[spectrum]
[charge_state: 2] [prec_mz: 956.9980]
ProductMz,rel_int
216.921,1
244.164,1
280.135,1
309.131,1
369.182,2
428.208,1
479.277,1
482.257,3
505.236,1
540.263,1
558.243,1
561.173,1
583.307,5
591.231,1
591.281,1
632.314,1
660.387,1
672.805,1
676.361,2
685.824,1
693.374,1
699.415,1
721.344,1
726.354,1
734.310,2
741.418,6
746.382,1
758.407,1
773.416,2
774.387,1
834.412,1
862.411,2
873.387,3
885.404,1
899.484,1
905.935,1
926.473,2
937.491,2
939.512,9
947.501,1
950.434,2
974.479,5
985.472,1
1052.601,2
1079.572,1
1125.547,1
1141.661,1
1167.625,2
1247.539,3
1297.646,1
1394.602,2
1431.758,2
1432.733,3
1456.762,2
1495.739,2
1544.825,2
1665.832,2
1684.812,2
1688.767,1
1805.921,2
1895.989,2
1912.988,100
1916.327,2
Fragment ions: y6 = 741.418 | y8 = 939.512 | y9 = 1052.601 | y10 = 1167.625 | y12 = 1431.758 | y13 = 1544.825 | y16++ = 899.484 | b4 = 369.182 | b5 = 482.257 | b6 = 583.307 | b7 = 746.382 | b9 = 974.479 | parent = 1912.988
Plausible peptides:
1. DPGVITYDLPTPPGEK[hydroxyisobutyryl]K, 0.45
2. DPGVITYDLPTPPGEKK[hydroxyisobutyryl], 0.45

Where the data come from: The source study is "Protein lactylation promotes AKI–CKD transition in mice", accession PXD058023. Source organism: Mus musculus. The proteins had been digested by trypsin. Mass spectrometer used: timsTOF Pro. Processing: isotope clusters collapsed and converted to charge 1; other peaks left as measured.